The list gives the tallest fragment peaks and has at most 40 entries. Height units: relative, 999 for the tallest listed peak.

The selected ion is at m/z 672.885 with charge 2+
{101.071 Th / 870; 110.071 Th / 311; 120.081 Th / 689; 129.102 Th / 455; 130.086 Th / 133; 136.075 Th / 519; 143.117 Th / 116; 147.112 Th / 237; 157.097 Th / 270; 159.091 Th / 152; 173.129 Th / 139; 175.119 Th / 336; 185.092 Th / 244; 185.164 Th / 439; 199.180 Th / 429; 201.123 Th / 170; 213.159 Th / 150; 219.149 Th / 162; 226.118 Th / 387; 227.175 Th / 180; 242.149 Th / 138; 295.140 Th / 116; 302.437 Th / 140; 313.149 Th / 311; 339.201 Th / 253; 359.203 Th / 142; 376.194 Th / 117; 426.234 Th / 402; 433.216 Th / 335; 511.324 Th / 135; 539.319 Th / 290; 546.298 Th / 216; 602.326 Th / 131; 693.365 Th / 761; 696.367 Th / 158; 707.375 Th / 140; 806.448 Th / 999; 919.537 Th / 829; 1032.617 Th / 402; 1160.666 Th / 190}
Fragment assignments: 175.119 y1+; 806.448 y6+; 919.537 y7+; 226.118 b2+; 339.201 b3+; 426.234 b4+; 539.319 b5+; 101.071 a1+; 511.324 a5+; 136.075 imm. Y
Best hit: QPLSIYKPDKR [fairly confident]
Modified residues: none | Formula: C61H101N17O17 | Matched intensity: 40% | Bond coverage: 5 of 10 | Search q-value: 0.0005 | Source protein: DNA ligase 4 (LIG4, P49917) | Position in protein: 433-443 | Neutral mass: 1343.755 Da

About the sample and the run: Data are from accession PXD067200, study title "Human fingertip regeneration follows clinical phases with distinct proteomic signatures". The sample under study is from Homo sapiens. The sample: material: wound fluid; clinical group: fingertip amputation wound; treatment: silicone finger cap. Protease: trypsin. Instrument = Q Exactive HF.